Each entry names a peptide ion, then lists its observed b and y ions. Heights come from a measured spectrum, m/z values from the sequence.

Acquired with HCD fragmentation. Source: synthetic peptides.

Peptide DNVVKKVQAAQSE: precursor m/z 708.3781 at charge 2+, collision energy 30
148.060	13	y1
230.077	100	b2
235.092	33	y2
329.146	94	b3
363.151	27	y3
428.214	28	b4
434.188	10	y4
527.306	11	b10^2+
591.336	31	b11^2+
634.852	15	b12^2+
684.404	12	b6
783.472	16	b7
860.447	20	y8
911.531	20	b8
982.568	17	b9
988.542	48	y9
1053.605	24	b10
1087.611	32	y10

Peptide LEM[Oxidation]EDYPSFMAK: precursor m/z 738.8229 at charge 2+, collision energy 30
147.113	15	y1
218.150	23	y2
243.134	29	b2
349.190	20	y3
390.169	15	b3
496.259	10	y4
583.291	12	y5
617.760	11	y10^2+
634.239	7	b5
680.344	100	y6
797.302	5	b6
843.407	44	y7
958.434	36	y8
1087.476	35	y9
1234.512	14	y10
1363.554	3	y11

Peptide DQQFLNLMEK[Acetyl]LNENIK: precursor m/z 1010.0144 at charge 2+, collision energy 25
147.113	9	y1
244.093	26	b2
260.197	7	y2
372.151	57	b3
374.240	21	y3
503.282	17	y4
519.220	61	b4
617.325	58	y5
632.304	31	b5
730.409	38	y6
746.347	14	b6
859.431	48	b7
888.472	16	y14^2+
900.515	43	y7
990.471	14	b8
1029.557	70	y8
1119.514	9	b9
1160.598	99	y9
1273.682	50	y10
1289.620	14	b10
1387.725	100	y11
1402.703	10	b11
1500.809	44	y12
1647.877	31	y13
1775.936	3	y14
1872.916	2	b15

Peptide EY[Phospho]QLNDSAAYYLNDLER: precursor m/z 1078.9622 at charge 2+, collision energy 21
175.119	36	y1
304.162	5	y2
501.138	17	b3
614.222	16	b4
646.315	43	y5
728.265	7	b5
759.400	46	y6
892.926	29	y15^2+
922.463	100	y7
1001.361	10	b8
1072.398	20	b9
1085.526	73	y8
1156.563	65	y9
1227.600	18	y10
1235.462	32	b10
1314.632	21	y11
1398.525	10	b11
1429.659	17	y12
1543.702	34	y13
1656.786	10	y14

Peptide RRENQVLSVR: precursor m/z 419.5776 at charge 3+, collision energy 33
157.108	7	b2^2+
175.119	52	y1
221.630	13	b3^2+
237.655	4	y4^2+
274.187	5	y2
278.651	23	b4^2+
342.680	21	b5^2+
361.219	51	y3
392.215	23	b6^2+
442.252	4	b3
448.757	19	b7^2+
474.303	100	y4
492.273	54	b8^2+
541.807	13	b9^2+
550.812	16	y9^2+
556.295	13	b4
573.372	26	y5
701.430	8	y6
815.473	6	y7
944.516	6	y8

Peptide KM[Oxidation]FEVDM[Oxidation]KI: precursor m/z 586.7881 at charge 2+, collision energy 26
132.102	7	y1
260.197	27	y2
276.138	39	b2
407.232	90	y3
423.206	7	b3
521.241	31	b8^2+
522.259	18	y4
552.249	15	b4
621.328	15	y5
651.317	25	b5
750.370	8	y6
766.344	100	b6
897.439	42	y7
913.379	64	b7
1041.474	7	b8
1044.474	48	y8

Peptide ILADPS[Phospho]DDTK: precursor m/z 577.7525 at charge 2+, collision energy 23
147.113	4	y1
227.175	70	b2
248.160	8	y2
298.213	10	b3
413.239	27	b4
521.210	11	y9^2+
742.266	34	y6
857.292	16	y7
907.344	5	b8
928.330	100	y8
1041.414	13	y9

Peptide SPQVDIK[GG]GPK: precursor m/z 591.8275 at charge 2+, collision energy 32
147.113	3	y1
185.092	28	b2
244.166	10	y2
301.187	45	y3
313.151	22	b3
386.222	1	y6^2+
412.219	13	b4
499.785	4	y8^2+
527.246	11	b5
543.325	35	y4
548.311	94	y9^2+
640.330	3	b6
656.409	31	y5
771.436	100	y6
870.504	99	y7
882.468	3	b7
939.489	1	b8
998.563	55	y8
1095.616	2	y9

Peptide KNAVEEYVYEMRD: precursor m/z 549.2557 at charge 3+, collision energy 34
134.045	5	y1
243.145	2	b2
290.146	5	y2
314.182	3	b3
336.172	1	b6^2+
357.150	7	y5^2+
413.251	6	b4
421.186	40	y3
542.293	10	b5
550.229	38	y4
671.336	38	b6
713.292	100	y5
812.361	21	y6
834.399	31	b7
933.468	7	b8
975.424	3	y7